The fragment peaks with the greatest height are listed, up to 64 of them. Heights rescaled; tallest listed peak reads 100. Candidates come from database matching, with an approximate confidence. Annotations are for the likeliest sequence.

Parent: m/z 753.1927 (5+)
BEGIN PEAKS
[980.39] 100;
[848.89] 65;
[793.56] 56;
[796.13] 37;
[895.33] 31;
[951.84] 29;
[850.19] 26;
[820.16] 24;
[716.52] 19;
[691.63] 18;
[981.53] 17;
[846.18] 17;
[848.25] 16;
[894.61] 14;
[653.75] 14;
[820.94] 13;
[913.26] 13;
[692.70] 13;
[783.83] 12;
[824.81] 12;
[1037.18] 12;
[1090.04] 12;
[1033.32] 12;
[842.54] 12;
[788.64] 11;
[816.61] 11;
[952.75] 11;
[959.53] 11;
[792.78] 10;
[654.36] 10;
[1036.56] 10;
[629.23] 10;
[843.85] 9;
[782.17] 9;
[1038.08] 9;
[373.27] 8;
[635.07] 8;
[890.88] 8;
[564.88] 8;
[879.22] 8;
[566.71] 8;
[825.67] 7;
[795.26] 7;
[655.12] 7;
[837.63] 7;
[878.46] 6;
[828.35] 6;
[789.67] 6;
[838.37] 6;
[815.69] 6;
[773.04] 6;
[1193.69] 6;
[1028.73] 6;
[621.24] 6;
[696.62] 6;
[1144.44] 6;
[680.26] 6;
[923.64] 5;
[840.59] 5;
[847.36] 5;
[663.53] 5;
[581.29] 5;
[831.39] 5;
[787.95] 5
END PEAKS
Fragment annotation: 373.27 is b3, 564.88 is b10++, 581.29 is y5, 635.07 is y17+++, 653.75 is y18+++, 691.63 is y19+++, 782.17 is b14++, 793.56 is b22+++, 824.81 is y23+++, 840.59 is y8, 842.54 is b7, 846.18 is b15++, 951.84 is y17++, 959.53 is b18++, 980.39 is y18++, 1033.32 is b19++, 1036.56 is y19++, 1090.04 is b20++, 1144.44 is y21++
Putative IDs:
* DAWLEARGKTYSPSQIGGFILSKMRETASTYLGK - 0.99
Theoretical neutral mass: 3760.9247 Da
Bond coverage: 15 of 33
Source protein: Iron-sulfur cluster biogenesis chaperone, mitochondrial (ssc1, P22774)
Location: 148-181
Taxon: Schizosaccharomyces pombe
Observed mass: 3760.927 Da

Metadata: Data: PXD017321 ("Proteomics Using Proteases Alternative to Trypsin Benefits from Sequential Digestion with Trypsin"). Sample: Schizosaccharomyces pombe OY26. Recorded for this sample: strain: oy26; material: whole cell lysate; extract: in-gel digest with AspN. The proteins were cleaved with Asp-N. The fragmentation method was CID, and the measurements were made on LTQ Orbitrap Elite. Expect fragment mass errors of up to 0.5 m/z.